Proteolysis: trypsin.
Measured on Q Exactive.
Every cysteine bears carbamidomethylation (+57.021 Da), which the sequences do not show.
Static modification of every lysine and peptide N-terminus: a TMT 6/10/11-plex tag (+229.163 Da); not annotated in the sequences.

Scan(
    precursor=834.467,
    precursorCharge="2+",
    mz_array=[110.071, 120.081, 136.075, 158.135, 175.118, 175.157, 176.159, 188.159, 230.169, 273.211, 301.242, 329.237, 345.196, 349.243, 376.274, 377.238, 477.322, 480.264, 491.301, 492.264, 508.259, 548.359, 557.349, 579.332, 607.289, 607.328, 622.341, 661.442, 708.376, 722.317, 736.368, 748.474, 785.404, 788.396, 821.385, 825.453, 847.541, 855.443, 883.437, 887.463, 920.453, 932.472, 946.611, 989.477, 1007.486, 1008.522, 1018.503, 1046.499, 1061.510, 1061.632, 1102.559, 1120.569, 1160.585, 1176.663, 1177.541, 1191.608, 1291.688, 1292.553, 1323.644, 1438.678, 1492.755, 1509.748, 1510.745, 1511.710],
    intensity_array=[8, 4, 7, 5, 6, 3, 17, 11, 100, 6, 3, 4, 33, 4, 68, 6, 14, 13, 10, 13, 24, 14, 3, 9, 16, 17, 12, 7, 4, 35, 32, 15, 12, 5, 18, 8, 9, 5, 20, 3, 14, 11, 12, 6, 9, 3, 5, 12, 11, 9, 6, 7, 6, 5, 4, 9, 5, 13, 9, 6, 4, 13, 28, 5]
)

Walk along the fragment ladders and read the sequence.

The uncharged mass of the precursor at m/z 834.467 (2+) is 1666.919 Da.

y series (read from the C-terminus; start 19.018, water plus a proton):
y1 376.274: +357.256 = K(+229.16)
y2 477.322: +101.048 = T
y3 548.359: +71.037 = A
y4 661.442: +113.083 = L/I
y5 748.474: +87.032 = S
y6 847.541: +99.067 = V
y7 946.611: +99.070 = V
y8 1061.632: +115.021 = D
y9 1176.663: +115.031 = D
y10 1291.688: +115.025 = D
Step from the final y ion to the whole peptide (MH+): 376.24 = F with the terminal +229.16

With a proton (1.007) as the starting point, the b ladder from the N-terminus reads:
b1 377.238: +376.231 = F with the terminal +229.16
b2 492.264: +115.026 = D
b3 607.289: +115.025 = D
b4 722.317: +115.028 = D
b5 821.385: +99.068 = V
b6 920.453: +99.068 = V
b7 1007.486: +87.033 = S
b8 1120.569: +113.083 = L/I
b9 1191.608: +71.039 = A
Spacing between the final b ion and MH+ minus water: 458.31 = a gap (could be K(+229.16) + T, in either order)

Peptide match FDDDVVSLATK; calc. mass 1666.918 Da. The ladders do not distinguish L from I.

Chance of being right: 99%
Identified fragments: F immonium 120.081, intact tag 230.169, a1 349.243, y1 376.274, b1 377.238, y2 477.322, b2 492.264, y3 548.359, b3 607.289, y4 661.442, b4 722.317, y5 748.474, b5 821.385, precursor-H2O 2+ 825.453, y6 847.541, b6 920.453, y7 946.611, b7-H2O 989.477, b7 1007.486, y8 1061.632, b8-H2O 1102.559, b8 1120.569, y9 1176.663, b9 1191.608, y10 1291.688